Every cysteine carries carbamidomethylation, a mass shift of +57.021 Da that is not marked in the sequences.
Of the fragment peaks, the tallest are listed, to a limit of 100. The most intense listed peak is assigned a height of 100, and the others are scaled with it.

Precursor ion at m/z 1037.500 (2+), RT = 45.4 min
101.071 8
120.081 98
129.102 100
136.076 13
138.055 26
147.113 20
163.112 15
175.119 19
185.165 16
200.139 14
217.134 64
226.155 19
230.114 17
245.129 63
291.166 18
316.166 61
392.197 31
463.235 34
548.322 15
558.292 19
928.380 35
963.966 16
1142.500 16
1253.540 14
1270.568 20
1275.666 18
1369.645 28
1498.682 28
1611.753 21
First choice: FPFALEVQTLPQTCEGSK and a sodium ion in place of a proton (+21.982 Da), position not fixed by the fragments [highly likely]
Source protein: Alpha-2-macroglobulin (A2M, F6RI47)
Precursor neutral mass: 2072.985 Da
Fragment ions: y1 at 147.113 | y3 at 291.166 | y8 at 928.380 | y11 at 1270.568 | y12 at 1369.645 | y13 at 1498.682 | y14 at 1611.753 | y17++ at 963.966 | b2 at 245.129 | b3 at 392.197 | b4 at 463.235 | y1-H2O at 129.102 | y11-NH3 at 1253.540 | a2 at 217.134 | int. QT at 230.114 | int. PFA at 316.166 | int. PFALE at 558.292 | immonium Q at 101.071 | immonium F at 120.081

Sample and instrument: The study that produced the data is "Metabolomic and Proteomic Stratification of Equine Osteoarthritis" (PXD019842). Origin (species): Equus caballus. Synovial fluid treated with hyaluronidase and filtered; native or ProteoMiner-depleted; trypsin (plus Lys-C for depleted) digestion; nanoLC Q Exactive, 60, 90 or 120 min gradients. Recorded for this sample: material: synovial fluid; extract: native (no depletion). The proteins had been digested by trypsin. Spectra from Q Exactive.